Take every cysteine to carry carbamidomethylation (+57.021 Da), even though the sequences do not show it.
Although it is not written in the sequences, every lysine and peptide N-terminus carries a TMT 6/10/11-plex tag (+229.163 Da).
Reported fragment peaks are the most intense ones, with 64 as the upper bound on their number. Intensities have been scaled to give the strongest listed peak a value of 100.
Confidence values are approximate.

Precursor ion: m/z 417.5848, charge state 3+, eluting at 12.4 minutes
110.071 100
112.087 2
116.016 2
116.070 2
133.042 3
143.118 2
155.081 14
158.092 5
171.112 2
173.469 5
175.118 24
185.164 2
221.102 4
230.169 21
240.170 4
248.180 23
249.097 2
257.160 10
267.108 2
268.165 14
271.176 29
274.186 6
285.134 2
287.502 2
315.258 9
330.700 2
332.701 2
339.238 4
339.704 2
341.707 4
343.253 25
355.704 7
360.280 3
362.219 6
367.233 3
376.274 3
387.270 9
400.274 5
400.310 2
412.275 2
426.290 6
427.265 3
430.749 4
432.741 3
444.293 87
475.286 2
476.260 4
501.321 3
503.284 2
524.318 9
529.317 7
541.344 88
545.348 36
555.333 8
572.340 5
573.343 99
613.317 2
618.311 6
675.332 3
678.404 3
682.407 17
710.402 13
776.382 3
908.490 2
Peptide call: LTEHPGIVR [almost certain]
Chemical formula: C53[13C]4H96N15[15N]O15
Calculated mass: 1249.7346 Da
Mass error: -1.6 ppm
Explained intensity: 73%
Bonds covered: 6 of 8
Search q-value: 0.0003
Source protein: non-specific serine/threonine protein kinase (CTHT_0007310, G0RYN4)
Measured neutral mass: 1249.733 Da
Order not fixed by the main ion series: T2-E3, P5-G6
Peak annotations: 175.118 y1, 274.186 y2, 387.270 y3, 541.344 y5, 271.176 y5++, 678.404 y6, 339.704 y6++, 908.490 y8, 343.253 b1, 573.343 b3, 710.402 b4, 355.704 b4++, 432.741 b6++, 158.092 y1-NH3, 257.160 y2-NH3, 427.265 y4-NH3, 524.318 y5-NH3, 426.290 b2-H2O, 555.333 b3-H2O, 315.258 a1, 545.348 a3, 682.407 a4, 143.118 internal-GI-CO, 155.081 internal-PG, 171.112 internal-GI, 249.097 internal-EH-H2O, 267.108 internal-EH, 268.165 internal-PGI, 367.233 internal-PGIV, 110.071 immonium H, 112.087 immonium R-NH3, 230.169 cleaved tag

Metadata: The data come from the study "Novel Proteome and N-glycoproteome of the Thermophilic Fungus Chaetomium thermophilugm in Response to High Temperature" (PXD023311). Material from Thermochaetoides thermophila was analysed. Recorded for this sample: strain: CGMCC 3.17990; material: mycelium; medium: CCM medium; time: 3 days growth; temperature: 30, 50 and 55 °C mixed in one TMT set; fraction: 7. The protease used was trypsin. Instrument = Q Exactive Plus; fragmentation = HCD.